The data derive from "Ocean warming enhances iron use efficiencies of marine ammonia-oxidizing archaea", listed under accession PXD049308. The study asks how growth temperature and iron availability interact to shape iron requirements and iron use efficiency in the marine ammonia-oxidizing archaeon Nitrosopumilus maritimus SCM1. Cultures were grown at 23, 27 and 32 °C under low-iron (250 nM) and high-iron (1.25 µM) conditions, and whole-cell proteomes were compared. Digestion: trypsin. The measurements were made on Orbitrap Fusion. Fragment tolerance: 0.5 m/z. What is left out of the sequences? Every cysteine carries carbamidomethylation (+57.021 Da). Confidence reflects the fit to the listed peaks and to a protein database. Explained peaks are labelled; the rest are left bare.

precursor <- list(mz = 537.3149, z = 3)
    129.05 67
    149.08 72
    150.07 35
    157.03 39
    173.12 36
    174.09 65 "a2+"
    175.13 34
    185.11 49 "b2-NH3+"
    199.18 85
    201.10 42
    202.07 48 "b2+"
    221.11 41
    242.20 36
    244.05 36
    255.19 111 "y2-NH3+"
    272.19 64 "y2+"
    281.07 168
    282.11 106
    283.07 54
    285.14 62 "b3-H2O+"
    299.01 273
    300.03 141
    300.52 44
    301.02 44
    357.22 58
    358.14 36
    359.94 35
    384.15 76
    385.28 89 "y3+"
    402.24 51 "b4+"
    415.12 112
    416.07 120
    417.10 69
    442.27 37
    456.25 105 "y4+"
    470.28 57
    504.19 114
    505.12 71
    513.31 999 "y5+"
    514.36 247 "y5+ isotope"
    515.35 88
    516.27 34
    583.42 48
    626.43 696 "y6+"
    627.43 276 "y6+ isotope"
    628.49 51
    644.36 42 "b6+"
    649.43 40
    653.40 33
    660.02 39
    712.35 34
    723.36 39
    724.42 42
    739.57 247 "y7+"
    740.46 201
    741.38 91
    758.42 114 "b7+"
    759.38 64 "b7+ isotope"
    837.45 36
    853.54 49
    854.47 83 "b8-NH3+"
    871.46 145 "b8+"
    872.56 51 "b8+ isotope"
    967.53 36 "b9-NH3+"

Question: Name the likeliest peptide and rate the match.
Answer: NSTVLENILIGALPR
Estimated confidence: 0.99
Other possibilities: none

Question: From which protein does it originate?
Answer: ABC transporter related (Nmar_0874, A9A1D5), residues 111 to 125.

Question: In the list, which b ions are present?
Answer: b2, b4, b6, b7 and b8.

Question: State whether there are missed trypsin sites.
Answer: No missed cleavages.

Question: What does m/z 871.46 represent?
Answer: m/z 871.46 is assigned as b8+, that is, the first 8 residues (NSTVLENI), charge 1+.